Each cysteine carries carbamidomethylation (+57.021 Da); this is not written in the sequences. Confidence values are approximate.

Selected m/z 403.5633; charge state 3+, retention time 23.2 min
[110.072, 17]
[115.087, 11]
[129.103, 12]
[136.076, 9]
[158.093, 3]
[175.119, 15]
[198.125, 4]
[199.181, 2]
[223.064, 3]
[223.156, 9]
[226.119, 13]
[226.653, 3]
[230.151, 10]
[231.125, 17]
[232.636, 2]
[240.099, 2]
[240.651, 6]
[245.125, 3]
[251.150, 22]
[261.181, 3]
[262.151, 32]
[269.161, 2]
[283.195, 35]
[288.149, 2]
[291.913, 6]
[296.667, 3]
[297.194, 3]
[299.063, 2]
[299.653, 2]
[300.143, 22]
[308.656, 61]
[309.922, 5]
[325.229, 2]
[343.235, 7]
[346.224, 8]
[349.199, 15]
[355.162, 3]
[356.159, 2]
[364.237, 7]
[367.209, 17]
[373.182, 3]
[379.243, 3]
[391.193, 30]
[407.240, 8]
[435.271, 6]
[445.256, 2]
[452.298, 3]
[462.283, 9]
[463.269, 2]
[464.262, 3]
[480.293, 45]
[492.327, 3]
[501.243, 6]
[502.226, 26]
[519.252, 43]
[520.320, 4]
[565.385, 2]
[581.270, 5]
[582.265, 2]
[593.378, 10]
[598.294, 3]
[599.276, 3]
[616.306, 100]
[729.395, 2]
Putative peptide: TKHLIPQESR [very strong]
Calculated monoisotopic mass: 1207.6673 Da
Mass error: +0.6 ppm
Cleavages seen: 8 of 9
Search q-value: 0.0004
Organism: Homo sapiens
Annotated peaks: [(175.119, "y1"), (262.151, "y2"), (391.193, "y3"), (519.252, "y4"), (616.306, "y5"), (308.656, "y5²⁺"), (729.395, "y6"), (230.151, "b2"), (367.209, "b3"), (480.293, "b4"), (240.651, "b4²⁺"), (593.378, "b5"), (297.194, "b5²⁺"), (158.093, "y1-NH3"), (245.125, "y2-NH3"), (373.182, "y3-H2O"), (501.243, "y4-H2O"), (502.226, "y4-NH3"), (598.294, "y5-H2O"), (599.276, "y5-NH3"), (299.653, "y5-H2O²⁺"), (300.143, "y5-NH3²⁺"), (349.199, "b3-H2O"), (462.283, "b4-H2O"), (463.269, "b4-NH3"), (452.298, "a4"), (565.385, "a5"), (198.125, "int PQ-CO"), (223.156, "int HL-CO"), (226.119, "int PQ"), (251.150, "int HL"), (355.162, "int PQE"), (364.237, "int HLI"), (379.243, "int KHL"), (492.327, "int KHLI"), (110.072, "H immonium")]

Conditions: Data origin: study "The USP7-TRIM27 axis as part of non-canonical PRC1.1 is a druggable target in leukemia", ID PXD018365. Sample: Homo sapiens. The study examines how the deubiquitinase USP7 and TRIM27 contribute to the non-canonical PRC1.1 Polycomb complex in leukemia cells. GFP-tagged Polycomb subunits or USP7 were pulled down from K562 nuclear extracts, and interactors were quantified label-free. Pull-downs compared USP7 inhibitor (P22077) treatment with DMSO vehicle. GFP-Trap pull-downs from K562 nuclear extracts; short NuPAGE run, single-slice in-gel trypsin digestion; nano-LC C18 (50 cm) 90 min gradient on Q Exactive Plus, data-dependent top-10 HCD; MaxQuant LFQ/iBAQ. Experimental condition: strain: K562; genotype: expressing GFP-RING1B; treatment: vehicle (DMSO); extract: GFP-Trap pull-down. Digestion was done with trypsin. The data were collected using HCD fragmentation.